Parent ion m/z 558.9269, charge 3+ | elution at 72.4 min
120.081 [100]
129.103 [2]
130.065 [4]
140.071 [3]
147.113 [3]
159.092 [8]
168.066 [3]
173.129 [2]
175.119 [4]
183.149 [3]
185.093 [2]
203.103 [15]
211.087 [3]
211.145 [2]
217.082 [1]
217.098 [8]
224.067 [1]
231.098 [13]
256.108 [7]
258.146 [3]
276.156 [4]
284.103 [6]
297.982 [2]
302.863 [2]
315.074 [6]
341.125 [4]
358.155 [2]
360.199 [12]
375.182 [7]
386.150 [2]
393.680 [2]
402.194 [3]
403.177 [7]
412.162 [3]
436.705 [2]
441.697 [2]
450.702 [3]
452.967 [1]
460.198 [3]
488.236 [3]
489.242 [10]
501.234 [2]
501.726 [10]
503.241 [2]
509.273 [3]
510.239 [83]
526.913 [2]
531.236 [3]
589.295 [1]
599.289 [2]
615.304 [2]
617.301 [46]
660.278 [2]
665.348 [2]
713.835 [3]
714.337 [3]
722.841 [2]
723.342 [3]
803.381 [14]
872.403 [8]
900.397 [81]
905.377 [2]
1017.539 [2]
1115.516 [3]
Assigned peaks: 203.103 a2 | 231.098 b2 | 276.156 y2 | 488.236 y4 | 509.273 y9-H3PO4++ | 258.146 y2-H2O | 1115.516 y9 | 147.113 y1 | 714.337 y12-H2O++ iso1 | 723.342 y12++ iso1 | 713.835 y12-H2O++ | 722.841 y12++ | 1017.539 y9-H3PO4 | 129.103 y1-H2O | 905.377 y7
Likeliest peptide: TEESLPILHS[Phospho]PDEK
Probability: 90%
Also possible: none
Modifications: phosphorylation on S10 | Precursor mass error: +2.3 ppm | Explained intensity: 12% | Bond coverage: 6 of 13 | Source protein: Uncharacterized protein C8orf34 (C8orf34, Q49A92) | Organism: Homo sapiens | Precursor neutral mass: 1673.759 Da | Residues the ladder does not order: T1-E2, E3-L5, P6-I7, L8-S10, P11-D12

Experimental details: Biological source: Homo sapiens. Recorded for this sample: material: brain tissue, entorhinal cortex; clinical group: Alzheimer's disease (Braak stage III-IV); extract: Fe(III)-IMAC phosphopeptide enrichment. The peptides result from digestion with trypsin. The mass spectrometer used was Q Exactive HF, with HCD as the fragmentation method.